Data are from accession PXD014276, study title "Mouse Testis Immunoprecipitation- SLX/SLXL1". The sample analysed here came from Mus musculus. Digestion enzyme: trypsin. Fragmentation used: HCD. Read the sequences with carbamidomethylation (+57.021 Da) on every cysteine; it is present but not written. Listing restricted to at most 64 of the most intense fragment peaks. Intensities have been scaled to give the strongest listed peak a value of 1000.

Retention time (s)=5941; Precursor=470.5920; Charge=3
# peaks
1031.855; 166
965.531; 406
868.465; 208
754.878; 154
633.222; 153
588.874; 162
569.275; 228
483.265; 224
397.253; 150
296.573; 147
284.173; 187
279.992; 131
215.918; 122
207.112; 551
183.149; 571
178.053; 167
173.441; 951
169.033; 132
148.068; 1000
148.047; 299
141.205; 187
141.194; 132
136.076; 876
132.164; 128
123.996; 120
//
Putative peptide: YAPLPGVEWIHK
Confidence: 0.90
Chemical formula: C69H100N16O16 | Monoisotopic mass: 1408.7503 Da | Mass error: +2.7 ppm | Explained intensity: 37% | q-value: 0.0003 | Protein: Cylicin-1 (Cylc1, A0A1B0GR13) | Protein positions: 629-640 | Protein's organism: Mus musculus
Marked peaks:
284.17	y2
397.25	y3
868.47	y7
965.53	y8
483.27	y8++
207.11	a2
569.28	int PGVEW
136.08	Y immonium